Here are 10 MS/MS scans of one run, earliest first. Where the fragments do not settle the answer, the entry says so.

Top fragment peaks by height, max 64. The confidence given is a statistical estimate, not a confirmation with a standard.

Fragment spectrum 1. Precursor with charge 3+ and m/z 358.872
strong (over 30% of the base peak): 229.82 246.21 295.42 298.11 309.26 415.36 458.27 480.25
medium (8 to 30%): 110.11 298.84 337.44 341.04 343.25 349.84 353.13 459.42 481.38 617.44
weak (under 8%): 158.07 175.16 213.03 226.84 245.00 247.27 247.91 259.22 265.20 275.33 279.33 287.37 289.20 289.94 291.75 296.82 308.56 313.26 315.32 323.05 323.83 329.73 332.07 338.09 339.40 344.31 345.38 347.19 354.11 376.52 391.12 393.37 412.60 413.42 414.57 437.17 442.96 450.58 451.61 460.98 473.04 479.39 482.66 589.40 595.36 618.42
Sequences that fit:
1. [TMT6plex]-IHHPDAR, 0.70
2. another sequence or form, 0.30
Peaks accounted for: 110.11 is H immonium, 175.16 is y1+, 229.82 is y4++, 246.21 is y2+, 298.11 is y5++, 309.26 is b3++, 315.32 is a1+, 343.25 is b1+, 353.13 is p-H2O+++, 415.36 is b5++, 458.27 is y4+, 459.42 is y4+ iso1, 480.25 is b2+, 481.38 is b2+ iso1, 589.40 is a3+, 595.36 is y5+, 617.44 is b3+, 618.42 is b3+ iso1

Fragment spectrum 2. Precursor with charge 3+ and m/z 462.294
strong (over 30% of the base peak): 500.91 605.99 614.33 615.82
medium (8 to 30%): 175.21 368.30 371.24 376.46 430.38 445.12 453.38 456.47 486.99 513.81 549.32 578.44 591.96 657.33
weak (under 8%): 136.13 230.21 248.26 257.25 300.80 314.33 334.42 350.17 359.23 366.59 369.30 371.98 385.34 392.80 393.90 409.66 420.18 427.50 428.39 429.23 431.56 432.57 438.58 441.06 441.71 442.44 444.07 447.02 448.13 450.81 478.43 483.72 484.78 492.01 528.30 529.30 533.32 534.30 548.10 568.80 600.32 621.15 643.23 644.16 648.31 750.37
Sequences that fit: no reliable match

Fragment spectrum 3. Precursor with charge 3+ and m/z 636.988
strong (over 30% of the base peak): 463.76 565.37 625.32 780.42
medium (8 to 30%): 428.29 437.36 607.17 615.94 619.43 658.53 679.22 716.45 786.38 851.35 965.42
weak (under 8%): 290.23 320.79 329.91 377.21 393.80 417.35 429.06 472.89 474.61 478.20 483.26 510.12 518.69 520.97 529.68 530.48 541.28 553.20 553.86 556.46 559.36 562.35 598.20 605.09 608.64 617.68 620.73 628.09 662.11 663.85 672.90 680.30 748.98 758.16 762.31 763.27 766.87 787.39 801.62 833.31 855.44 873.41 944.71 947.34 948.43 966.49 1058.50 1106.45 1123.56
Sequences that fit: not identified

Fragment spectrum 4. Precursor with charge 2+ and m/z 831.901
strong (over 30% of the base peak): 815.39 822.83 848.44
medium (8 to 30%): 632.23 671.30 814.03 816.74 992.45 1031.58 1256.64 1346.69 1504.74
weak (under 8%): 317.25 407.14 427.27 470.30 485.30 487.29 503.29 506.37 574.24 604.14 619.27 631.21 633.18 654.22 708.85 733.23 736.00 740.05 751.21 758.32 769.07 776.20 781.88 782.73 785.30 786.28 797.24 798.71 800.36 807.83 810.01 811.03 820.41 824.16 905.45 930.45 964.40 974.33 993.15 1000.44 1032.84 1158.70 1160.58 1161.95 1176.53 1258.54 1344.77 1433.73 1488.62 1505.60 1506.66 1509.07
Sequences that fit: not identified

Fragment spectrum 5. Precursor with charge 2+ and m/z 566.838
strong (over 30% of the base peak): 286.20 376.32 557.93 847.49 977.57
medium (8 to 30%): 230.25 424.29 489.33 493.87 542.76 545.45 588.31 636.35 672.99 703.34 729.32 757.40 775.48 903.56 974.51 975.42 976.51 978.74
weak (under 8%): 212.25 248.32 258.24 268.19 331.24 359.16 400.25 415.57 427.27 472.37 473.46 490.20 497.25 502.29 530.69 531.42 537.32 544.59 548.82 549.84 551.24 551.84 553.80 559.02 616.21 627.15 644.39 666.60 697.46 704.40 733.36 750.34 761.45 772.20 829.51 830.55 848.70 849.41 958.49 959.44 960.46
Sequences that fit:
1. [Acetyl]-SRPNFIK[TMT6plex], 0.90
Peaks accounted for: 258.24 is a2+, 268.19 is b2-H2O+, 286.20 is b2+, 359.16 is y1-NH3+, 376.32 is y1+, 424.29 is y5++, 472.37 is y2-NH3+, 489.33 is y2+, 490.20 is y2+ iso1, 497.25 is b4+, 557.93 is p-H2O++, 636.35 is y3+, 644.39 is b5+, 729.32 is a6+, 733.36 is y4-NH3+, 750.34 is y4+, 757.40 is b6+, 830.55 is y5-NH3+, 847.49 is y5+

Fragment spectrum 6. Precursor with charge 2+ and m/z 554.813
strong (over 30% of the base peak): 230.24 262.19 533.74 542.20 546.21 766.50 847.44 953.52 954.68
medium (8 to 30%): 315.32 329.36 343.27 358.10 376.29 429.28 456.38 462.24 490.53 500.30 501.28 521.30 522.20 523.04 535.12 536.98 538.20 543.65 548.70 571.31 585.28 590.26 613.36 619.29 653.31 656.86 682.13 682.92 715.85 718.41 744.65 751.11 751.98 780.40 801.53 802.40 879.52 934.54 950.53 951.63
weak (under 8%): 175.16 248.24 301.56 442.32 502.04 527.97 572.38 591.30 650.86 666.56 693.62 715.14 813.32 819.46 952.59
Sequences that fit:
1. [TMT6plex]-VIEFESR, 0.80
2. another sequence or form, 0.20
Peaks accounted for: 175.16 is y1+, 262.19 is y2+, 329.36 is b1+, 442.32 is b2+, 538.20 is y4+, 546.21 is p-H2O++, 571.31 is b3+, 572.38 is b3+ iso1, 718.41 is b4+, 780.40 is y6+, 819.46 is a5+, 847.44 is b5+, 934.54 is b6+

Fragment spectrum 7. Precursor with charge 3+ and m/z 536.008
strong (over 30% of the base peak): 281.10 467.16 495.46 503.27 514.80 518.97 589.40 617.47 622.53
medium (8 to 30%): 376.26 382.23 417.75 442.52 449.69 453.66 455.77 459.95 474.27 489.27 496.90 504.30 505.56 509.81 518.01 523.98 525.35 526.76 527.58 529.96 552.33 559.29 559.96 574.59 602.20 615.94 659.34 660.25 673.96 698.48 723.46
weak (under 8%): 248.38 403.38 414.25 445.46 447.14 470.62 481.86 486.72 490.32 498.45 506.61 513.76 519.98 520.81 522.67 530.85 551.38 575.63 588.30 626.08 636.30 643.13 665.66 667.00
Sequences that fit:
1. [TMT6plex]-VEPAHALAVLK[TMT6plex], 0.90
Peaks accounted for: 376.26 is y1+, 382.23 is b5++, 417.75 is b6++, 474.27 is b7++, 489.27 is y2+, 490.32 is y2+ iso1, 509.81 is b8++, 559.29 is b9++, 588.30 is y3+, 615.94 is b10++, 659.34 is y4+

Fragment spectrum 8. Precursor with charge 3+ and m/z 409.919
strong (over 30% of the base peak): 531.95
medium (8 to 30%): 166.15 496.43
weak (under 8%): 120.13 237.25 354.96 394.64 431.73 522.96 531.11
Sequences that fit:
1. [TMT6plex]-RIHILEAF, 0.80
2. another sequence or form, 0.20
Peaks accounted for: 120.13 is F immonium, 166.15 is y1+, 237.25 is y2+, 354.96 is b7+++, 431.73 is b5++, 496.43 is b6++, 522.96 is b7-H2O++, 531.95 is b7++

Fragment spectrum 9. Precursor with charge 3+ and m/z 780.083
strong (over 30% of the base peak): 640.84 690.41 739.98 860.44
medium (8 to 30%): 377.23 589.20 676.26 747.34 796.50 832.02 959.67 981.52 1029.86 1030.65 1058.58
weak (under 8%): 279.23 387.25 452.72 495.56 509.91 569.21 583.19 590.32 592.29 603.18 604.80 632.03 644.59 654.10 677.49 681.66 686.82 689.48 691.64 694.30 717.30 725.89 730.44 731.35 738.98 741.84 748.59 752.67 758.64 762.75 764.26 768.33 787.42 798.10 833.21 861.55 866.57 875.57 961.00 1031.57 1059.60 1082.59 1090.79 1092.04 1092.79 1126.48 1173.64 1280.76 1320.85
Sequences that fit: no reliable match

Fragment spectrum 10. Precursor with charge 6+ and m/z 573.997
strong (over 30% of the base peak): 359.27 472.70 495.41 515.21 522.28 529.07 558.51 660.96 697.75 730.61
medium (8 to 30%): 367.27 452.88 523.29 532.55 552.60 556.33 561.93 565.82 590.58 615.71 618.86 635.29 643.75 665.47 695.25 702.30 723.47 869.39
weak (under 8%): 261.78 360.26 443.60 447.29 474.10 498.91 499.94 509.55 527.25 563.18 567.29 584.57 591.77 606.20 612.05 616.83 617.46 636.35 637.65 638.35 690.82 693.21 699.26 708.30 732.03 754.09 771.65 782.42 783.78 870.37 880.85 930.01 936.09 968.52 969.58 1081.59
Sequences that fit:
1. [TMT6plex]-HPQLGVHEAELLK[TMT6plex]PNHVLVSFIYPSR, 0.98
Peaks accounted for: 359.27 is y3+, 360.26 is y3+ iso1, 367.27 is b1+, 499.94 is b7++, 522.28 is y4+, 523.29 is y4+ iso1, 635.29 is y5+, 782.42 is y6+, 869.39 is y7+, 870.37 is y7+ iso1, 968.52 is y8+, 1081.59 is y9+

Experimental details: The biological material was derived from Paratrimastix pyriformis. Experimental condition: material: cells; tmt channels: differential centrifugation subcellular fractions (LOPIT). The digest was prepared with trypsin. Which instrument and fragmentation? Orbitrap Fusion and CID. MS2 resolution: low (0.5 m/z tolerance).